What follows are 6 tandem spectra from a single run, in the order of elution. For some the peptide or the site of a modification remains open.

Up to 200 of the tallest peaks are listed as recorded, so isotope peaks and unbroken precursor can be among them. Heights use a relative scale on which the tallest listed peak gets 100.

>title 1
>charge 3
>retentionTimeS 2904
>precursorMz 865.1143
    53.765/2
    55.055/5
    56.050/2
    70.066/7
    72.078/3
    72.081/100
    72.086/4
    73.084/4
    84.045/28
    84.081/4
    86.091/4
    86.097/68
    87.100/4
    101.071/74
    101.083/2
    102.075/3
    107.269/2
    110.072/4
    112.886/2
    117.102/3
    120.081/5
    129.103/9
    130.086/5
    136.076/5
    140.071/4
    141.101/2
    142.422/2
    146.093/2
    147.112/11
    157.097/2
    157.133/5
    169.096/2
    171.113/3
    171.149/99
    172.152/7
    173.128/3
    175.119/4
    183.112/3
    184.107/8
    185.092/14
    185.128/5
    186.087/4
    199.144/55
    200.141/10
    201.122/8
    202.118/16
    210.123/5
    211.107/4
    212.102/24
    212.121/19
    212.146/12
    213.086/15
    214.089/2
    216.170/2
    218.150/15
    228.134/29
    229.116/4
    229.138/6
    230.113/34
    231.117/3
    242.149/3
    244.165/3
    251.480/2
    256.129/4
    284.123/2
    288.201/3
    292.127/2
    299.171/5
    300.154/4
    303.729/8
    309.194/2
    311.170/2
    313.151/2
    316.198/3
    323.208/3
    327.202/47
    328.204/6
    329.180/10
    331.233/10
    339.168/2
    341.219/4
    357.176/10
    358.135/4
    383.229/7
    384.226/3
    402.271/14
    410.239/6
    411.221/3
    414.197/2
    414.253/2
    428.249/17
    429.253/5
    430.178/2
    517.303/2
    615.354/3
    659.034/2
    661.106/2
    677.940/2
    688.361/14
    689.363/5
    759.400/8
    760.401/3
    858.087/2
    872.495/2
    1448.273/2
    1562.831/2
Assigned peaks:
147.11 y1
218.15 y2
331.23 y3
402.27 y4
688.36 y7
759.40 y8
199.14 b2
327.20 b3
428.25 b4
129.10 y1-H2O
130.09 y1-NH3
200.14 y2-H2O
201.12 y2-NH3
309.19 b3-H2O
410.24 b4-H2O
411.22 b4-NH3
171.15 a2
157.13 int(LA-CO)
171.11 int(GL)
185.13 int(LA)
202.12 int(QT-CO)
212.10 int(QT-H2O)
228.13 int(VQ)
229.12 int(ID)
230.11 int(QT)
242.15 int(GLA)
256.13 int(TPG)
300.15 int(AID)
311.17 int(VQT-H2O)
329.18 int(VQT)
357.18 int(DLAG)
358.14 int(AGND)
414.20 int(NDAL)
70.07 immonium P
72.08 immonium V
84.05 immonium E-H2O
84.08 immonium K-NH3
86.10 immonium L/I
101.07 immonium Q
110.07 immonium H
73.08 immonium V iso1
87.10 immonium L/I iso1
102.08 immonium Q iso1
172.15 a2 iso1
229.14 int(VQ) iso1
231.12 int(QT) iso1
328.20 b3 iso1
429.25 b4 iso1
689.36 y7 iso1
760.40 y8 iso1
Proposed peptide: VVQTPGSSEHQTGLAIDLAGNDALAK with an M+1 precursor
Assignment confidence: 90%
Lower-ranked matches: -
Elemental formula: C110H182N32O40
Matched intensity: 79%
Backbone bonds with an ion: 9 of 25
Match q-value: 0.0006
Order taken from the database: P5-L18, G20-D22

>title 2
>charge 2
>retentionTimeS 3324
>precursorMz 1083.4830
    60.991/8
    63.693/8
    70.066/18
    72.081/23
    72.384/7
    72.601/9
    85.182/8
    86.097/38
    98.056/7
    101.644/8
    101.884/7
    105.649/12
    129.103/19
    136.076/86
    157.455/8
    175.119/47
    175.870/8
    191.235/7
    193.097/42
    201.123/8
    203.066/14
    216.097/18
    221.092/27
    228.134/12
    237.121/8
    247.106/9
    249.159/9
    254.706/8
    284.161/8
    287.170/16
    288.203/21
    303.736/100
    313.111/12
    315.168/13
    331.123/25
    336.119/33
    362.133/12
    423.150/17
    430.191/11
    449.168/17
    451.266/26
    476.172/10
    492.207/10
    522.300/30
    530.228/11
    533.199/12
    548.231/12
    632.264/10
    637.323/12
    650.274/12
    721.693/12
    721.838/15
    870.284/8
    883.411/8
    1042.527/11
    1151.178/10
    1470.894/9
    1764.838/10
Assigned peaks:
175.12 y1
288.20 y2
451.27 y3
522.30 y4
637.32 y5
221.09 b2
336.12 b3
423.15 b4
650.27 b7
476.17 b5-H2O
533.20 b6-H2O
632.26 b7-H2O
193.10 a2
203.07 int(DS)
216.10 int(SAG)
228.13 int(AGV)
315.17 int(SAGV)
331.12 int(DSAG)
72.08 immonium V
86.10 immonium L/I
136.08 immonium Y
Proposed peptide: GYDSAGVYLMDNAGNDAYIR with an M+1 precursor
Assignment confidence: 85%
Lower-ranked matches: -
Elemental formula: C93H137N25O33S
Matched intensity: 53%
Backbone bonds with an ion: 9 of 19
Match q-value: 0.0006
Order taken from the database: G1-Y2, A5-V7, Y8-N15

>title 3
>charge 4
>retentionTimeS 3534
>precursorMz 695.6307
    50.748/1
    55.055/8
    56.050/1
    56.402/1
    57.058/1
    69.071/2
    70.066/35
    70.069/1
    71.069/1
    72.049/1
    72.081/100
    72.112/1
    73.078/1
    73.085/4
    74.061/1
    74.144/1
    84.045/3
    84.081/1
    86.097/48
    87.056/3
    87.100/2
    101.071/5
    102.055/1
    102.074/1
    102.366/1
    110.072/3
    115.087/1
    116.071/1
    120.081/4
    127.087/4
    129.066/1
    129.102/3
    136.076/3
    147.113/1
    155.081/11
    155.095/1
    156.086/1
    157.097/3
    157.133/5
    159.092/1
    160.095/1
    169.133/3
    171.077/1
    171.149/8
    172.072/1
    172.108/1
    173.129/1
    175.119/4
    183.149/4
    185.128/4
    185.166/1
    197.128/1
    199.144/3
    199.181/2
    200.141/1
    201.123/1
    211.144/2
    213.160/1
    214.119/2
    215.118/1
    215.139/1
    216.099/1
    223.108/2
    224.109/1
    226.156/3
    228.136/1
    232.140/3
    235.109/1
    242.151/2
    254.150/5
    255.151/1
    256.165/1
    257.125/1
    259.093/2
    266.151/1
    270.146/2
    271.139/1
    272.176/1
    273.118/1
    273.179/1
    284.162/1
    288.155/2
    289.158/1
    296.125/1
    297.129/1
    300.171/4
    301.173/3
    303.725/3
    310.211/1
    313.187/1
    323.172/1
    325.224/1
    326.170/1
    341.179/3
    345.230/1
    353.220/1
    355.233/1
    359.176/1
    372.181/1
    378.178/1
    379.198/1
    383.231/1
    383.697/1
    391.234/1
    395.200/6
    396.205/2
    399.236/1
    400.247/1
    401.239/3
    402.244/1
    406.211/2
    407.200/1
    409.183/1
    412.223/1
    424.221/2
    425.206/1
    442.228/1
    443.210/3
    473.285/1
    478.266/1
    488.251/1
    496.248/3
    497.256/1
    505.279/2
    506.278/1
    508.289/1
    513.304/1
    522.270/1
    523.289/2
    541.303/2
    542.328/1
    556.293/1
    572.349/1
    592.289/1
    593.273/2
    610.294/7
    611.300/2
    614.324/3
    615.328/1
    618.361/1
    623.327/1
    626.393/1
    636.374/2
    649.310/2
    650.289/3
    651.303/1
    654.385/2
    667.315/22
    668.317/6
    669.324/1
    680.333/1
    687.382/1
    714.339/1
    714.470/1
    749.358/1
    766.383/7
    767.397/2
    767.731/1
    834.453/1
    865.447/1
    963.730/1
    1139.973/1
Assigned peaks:
175.12 y1
232.14 y2
395.20 y3
496.25 y4
610.29 y5
667.32 y6
766.38 y7
383.70 y7(2+)
865.45 y8
155.08 b2
254.15 b3
341.18 b4
442.23 b5
541.30 b6
654.39 b7
378.18 y3-NH3
592.29 y5-H2O
593.27 y5-NH3
649.31 y6-H2O
650.29 y6-NH3
749.36 y7-NH3
323.17 b4-H2O
424.22 b5-H2O
523.29 b6-H2O
636.37 b7-H2O
127.09 a2
226.16 a3
313.19 a4
513.30 a6
129.10 int(VG-CO)
157.10 int(VG)
169.13 int(PV-CO)
171.15 int(VV-CO)
172.07 int(GN)
173.13 int(TV-CO)
183.15 int(PI-CO)
185.17 int(VL-CO)
197.13 int(PV)
199.14 int(VV)
201.12 int(TV)
211.14 int(PI)
213.16 int(VL)
215.14 int(TL)
216.10 int(NT)
242.15 int(IQ)
256.17 int(VVG)
257.13 int(QQ)
266.15 int(PVS-H2O)
270.15 int(VST-H2O)
271.14 int(VGN)
273.12 int(GNT)
284.16 int(PVS)
288.16 int(VST)
310.21 int(PIV)
326.17 int(DPI)
355.23 int(LIQ)
401.24 int(STVL)
409.18 int(HVGD)
70.07 immonium P
72.08 immonium V
74.06 immonium T
84.05 immonium Q-NH3
86.10 immonium L/I
87.06 immonium N
101.07 immonium Q
110.07 immonium H
136.08 immonium Y
71.07 immonium P iso1
73.09 immonium V iso1
87.10 immonium L/I iso1
102.07 immonium Q iso1
156.09 b2 iso1
255.15 b3 iso1
289.16 int(VST) iso1
396.21 y3 iso1
402.24 int(STVL) iso1
497.26 y4 iso1
611.30 y5 iso1
668.32 y6 iso1
669.32 y6 iso2
Proposed peptide: GPVSTVLIQQGTLHVGDPIVVGNTYGR with an M+2 precursor
Assignment confidence: 98%
Lower-ranked matches: -
Elemental formula: C123H201N35O38
Matched intensity: 78%
Backbone bonds with an ion: 14 of 26
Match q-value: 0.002
Order taken from the database: G1-P2, I8-I19

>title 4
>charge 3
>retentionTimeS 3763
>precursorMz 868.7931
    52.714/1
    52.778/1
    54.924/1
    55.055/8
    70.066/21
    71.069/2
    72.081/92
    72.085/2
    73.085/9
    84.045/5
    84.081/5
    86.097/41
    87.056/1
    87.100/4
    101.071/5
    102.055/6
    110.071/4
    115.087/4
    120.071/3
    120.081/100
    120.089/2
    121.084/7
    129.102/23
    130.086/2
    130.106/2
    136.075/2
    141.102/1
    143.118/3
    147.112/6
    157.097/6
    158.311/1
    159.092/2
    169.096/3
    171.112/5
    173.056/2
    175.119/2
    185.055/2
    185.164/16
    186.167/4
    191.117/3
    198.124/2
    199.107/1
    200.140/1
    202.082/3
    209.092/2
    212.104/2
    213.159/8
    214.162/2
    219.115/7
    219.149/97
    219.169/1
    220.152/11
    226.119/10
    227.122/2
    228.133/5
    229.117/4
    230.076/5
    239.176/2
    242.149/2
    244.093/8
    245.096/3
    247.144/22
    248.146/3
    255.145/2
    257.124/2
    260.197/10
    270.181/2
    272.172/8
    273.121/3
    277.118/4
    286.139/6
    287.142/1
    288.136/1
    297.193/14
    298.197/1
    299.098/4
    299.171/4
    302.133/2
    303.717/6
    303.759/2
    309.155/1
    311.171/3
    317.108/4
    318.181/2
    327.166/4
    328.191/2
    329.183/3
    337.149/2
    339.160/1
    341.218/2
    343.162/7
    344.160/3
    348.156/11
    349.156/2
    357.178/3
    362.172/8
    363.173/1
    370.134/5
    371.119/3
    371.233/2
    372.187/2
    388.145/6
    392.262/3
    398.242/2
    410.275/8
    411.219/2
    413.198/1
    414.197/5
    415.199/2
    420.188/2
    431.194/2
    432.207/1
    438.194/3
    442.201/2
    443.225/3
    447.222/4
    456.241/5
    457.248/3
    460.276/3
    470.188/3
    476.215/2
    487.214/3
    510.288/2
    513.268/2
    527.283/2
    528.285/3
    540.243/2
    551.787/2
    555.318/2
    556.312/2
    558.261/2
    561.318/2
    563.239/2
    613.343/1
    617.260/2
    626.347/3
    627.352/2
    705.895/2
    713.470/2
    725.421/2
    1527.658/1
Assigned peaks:
147.11 y1
260.20 y2
460.28 y4
561.32 y5
705.90 y13(2+)
247.14 b2
362.17 b3
476.22 b4
563.24 b5
129.10 y1-H2O
130.09 y1-NH3
371.23 y3-H2O
613.34 y11-NH3(2+)
344.16 b3-H2O
617.26 b6-NH3
219.15 a2
141.10 int(PA-CO)
143.12 int(AV-CO)
169.10 int(PA)
171.11 int(AV)
200.14 int(AK)
202.08 int(NS)
230.08 int(DN)
242.15 int(AVA)
273.12 int(NSA)
277.12 int(FE)
297.19 int(PAK)
299.10 int(DNS-H2O)
302.13 int(TAE)
317.11 int(DNS)
318.18 int(VAF)
329.18 int(SAVA)
348.16 int(AFE)
372.19 int(NSAV)
388.15 int(DNSA)
410.28 int(IPAK)
447.22 int(VAFE)
70.07 immonium P
72.08 immonium V
84.05 immonium E-H2O
84.08 immonium K-NH3
86.10 immonium L/I
87.06 immonium N
102.06 immonium E
120.08 immonium F
71.07 immonium P iso1
73.09 immonium V iso1
87.10 immonium L/I iso1
121.08 immonium F iso1
130.11 y1-H2O iso1
220.15 a2 iso1
248.15 b2 iso1
298.20 int(PAK) iso1
349.16 int(AFE) iso1
363.17 b3 iso1
Proposed peptide: FVDNSAVAFEIPAKLPEDVTAEIK with an M+1 precursor
Assignment confidence: 25%
Lower-ranked matches: -

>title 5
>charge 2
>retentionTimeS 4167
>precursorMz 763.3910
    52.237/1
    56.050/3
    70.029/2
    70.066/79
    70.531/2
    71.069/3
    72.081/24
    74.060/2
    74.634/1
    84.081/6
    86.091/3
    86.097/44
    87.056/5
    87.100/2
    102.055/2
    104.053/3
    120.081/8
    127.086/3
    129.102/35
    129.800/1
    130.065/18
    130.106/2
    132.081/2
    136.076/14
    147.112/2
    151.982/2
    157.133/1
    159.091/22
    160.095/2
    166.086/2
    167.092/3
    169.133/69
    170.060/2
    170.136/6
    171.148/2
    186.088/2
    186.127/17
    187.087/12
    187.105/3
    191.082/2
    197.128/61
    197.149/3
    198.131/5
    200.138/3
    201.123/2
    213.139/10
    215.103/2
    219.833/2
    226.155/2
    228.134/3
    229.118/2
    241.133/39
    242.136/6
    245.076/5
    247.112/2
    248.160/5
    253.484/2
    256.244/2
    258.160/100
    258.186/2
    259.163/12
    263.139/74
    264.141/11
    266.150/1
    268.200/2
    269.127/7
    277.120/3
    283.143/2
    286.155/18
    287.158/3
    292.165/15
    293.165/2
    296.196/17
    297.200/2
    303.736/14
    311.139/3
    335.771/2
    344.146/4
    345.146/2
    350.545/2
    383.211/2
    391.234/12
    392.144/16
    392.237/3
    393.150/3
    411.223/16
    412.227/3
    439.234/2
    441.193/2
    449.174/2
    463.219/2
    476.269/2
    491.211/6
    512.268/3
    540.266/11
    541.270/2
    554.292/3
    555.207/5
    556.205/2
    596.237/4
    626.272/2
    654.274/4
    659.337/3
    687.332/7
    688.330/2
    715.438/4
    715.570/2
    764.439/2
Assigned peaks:
166.09 y1
263.14 y2
391.23 y3
554.29 y4
286.16 b2
383.21 b3
258.16 a2
296.20 int(VPV)
344.15 int(VDE)
392.14 int(DEF)
411.22 int(PVVD)
439.23 int(FYK)
491.21 int(VDEF)
540.27 int(PVVDE)
555.21 int(DEFY)
687.33 int(PVVDEF)
70.07 immonium P
72.08 immonium V
84.08 immonium K-NH3
102.06 immonium E
120.08 immonium F
136.08 immonium Y
159.09 immonium W
71.07 immonium P iso1
160.10 immonium W iso1
259.16 a2 iso1
264.14 y2 iso1
287.16 b2 iso1
297.20 int(VPV) iso1
345.15 int(VDE) iso1
392.24 y3 iso1
393.15 int(DEF) iso1
412.23 int(PVVD) iso1
541.27 int(PVVDE) iso1
556.21 int(DEFY) iso1
688.33 int(PVVDEF) iso1
Proposed peptide: WVPVVDEFYKPF
Assignment confidence: 95%
Lower-ranked matches: -
Elemental formula: C78H104N14O18
Error: +1.4 ppm
Matched intensity: 50%
Backbone bonds with an ion: 6 of 11
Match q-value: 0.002
Cleavage: one end was not made by the enzyme
Order taken from the database: W1-V2, V4-F8

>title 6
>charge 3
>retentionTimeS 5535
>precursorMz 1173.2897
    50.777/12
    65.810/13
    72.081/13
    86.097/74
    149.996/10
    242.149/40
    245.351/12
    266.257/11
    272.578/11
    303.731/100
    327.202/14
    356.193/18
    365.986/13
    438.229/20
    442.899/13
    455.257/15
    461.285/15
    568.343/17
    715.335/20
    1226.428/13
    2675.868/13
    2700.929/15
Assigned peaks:
242.15 b3
455.26 b5
568.34 b6
438.23 b5-NH3
327.20 int(IVN)
72.08 immonium V
86.10 immonium L/I
Proposed peptide: AGIVNLPDTLLAALDELANDDVVIDAIGTHITDK with an M+2 precursor
Assignment confidence: 60%
Lower-ranked matches: -

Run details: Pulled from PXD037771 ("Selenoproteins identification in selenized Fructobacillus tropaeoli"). The sample under study is from Fructobacillus tropaeoli. Cleaved with trypsin. Instrument = Q Exactive HF; fragmentation = HCD.